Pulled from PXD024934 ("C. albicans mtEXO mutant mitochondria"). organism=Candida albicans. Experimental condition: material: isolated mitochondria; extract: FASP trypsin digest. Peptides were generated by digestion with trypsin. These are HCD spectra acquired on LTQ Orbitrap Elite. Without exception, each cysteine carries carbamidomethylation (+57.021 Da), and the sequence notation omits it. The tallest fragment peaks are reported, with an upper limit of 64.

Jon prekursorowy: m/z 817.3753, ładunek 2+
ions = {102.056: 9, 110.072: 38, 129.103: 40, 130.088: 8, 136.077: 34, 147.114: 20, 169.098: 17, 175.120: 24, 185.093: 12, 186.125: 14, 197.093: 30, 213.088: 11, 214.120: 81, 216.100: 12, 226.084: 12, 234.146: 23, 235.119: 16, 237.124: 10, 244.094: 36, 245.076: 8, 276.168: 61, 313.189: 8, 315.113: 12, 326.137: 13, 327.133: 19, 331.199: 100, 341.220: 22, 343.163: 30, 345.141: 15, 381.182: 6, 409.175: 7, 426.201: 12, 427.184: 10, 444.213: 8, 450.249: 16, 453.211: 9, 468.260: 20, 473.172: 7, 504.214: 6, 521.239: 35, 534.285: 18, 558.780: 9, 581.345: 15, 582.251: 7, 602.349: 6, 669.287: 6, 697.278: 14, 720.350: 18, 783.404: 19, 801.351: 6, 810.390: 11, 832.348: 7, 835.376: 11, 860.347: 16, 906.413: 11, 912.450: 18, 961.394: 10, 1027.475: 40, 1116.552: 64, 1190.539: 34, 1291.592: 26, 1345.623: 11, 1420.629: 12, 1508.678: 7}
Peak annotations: {"y3+": 331.199, "b2+": 214.120, "y1-H2O+": 129.103, "y9+": 1027.475, "imm H": 110.072, "internal NE": 244.094, "imm Y": 136.077, "y10+": 1190.539, "b2-NH3+": 197.093, "b3+": 343.163, "y11+": 1291.592, "y2+": 234.146, "y1+": 147.114, "y4+": 468.260, "y7+": 783.404, "internal NET-H2O": 327.133, "y8+": 912.450, "y4-H2O+": 450.249, "internal HP": 235.119, "internal NET": 345.141, "y5+": 581.345, "a2+": 186.125, "b3-NH3+": 326.137, "y12+": 1420.629, "internal NE-H2O": 226.084, "internal PS": 185.093, "b4-H2O+": 426.201, "internal NE-CO": 216.100, "b4-NH3+": 427.184, "internal SDLH": 453.211, "imm E": 102.056, "y3-H2O+": 313.189, "y1-NH3+": 130.088, "b4+": 444.213, "internal DE": 245.076}
ID: VNETYDESDLHPSK
Match confidence: 99%
Mods: none
Chemical formula: C69H104N18O28
Theoretical neutral mass: 1632.7267 Da
Error: +5.7 ppm
Intensity explained: 64%
Taxon: Candida albicans
Neutral mass: 1632.736 Da